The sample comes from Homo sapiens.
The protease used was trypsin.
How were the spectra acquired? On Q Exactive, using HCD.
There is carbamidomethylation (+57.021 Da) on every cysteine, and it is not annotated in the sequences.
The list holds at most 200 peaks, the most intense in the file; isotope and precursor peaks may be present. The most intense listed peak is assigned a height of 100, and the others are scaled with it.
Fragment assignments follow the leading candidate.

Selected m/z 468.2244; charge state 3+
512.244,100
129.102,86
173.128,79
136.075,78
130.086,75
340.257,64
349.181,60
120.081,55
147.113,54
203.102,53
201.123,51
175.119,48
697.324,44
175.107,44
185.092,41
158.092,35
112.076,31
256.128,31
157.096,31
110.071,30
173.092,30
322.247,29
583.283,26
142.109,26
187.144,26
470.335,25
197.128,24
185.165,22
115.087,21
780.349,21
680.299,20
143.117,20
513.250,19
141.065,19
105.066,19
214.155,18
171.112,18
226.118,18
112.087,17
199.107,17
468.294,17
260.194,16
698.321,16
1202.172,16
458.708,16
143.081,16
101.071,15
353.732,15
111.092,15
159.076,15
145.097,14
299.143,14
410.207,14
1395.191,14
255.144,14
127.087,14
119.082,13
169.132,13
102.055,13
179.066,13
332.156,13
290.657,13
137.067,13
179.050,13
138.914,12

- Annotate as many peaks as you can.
  y1 +R = 175.119, y3 +SS = 349.181, y4 +Y = 512.244, y5 +A = 583.283, y6 +N = 697.324, b2 +TT = 203.102, y1-NH3 = 158.092, y3-NH3 = 332.156, y6-NH3 = 680.299, b2-H2O = 185.092, b3-H2O = 256.128, a2 = 175.107, imm. R-NH3 = 112.087, imm. Y = 136.075, y4 iso1 = 513.250, y6 iso1 = 698.321

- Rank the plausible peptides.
  #1 TTAATLM(ox)NAYSSR [confident]

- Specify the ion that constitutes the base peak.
  At m/z 512.244: y4, corresponding to the last 4 residues (YSSR), charge 1+.

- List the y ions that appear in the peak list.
  y1, y3, y4, y5 and y6.

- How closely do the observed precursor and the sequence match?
  The calculated m/z is 468.2259, so the error is -3.2 ppm.

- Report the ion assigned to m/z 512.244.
  The ion y4 accounts for m/z 512.244: the last 4 residues (YSSR), charge 1+.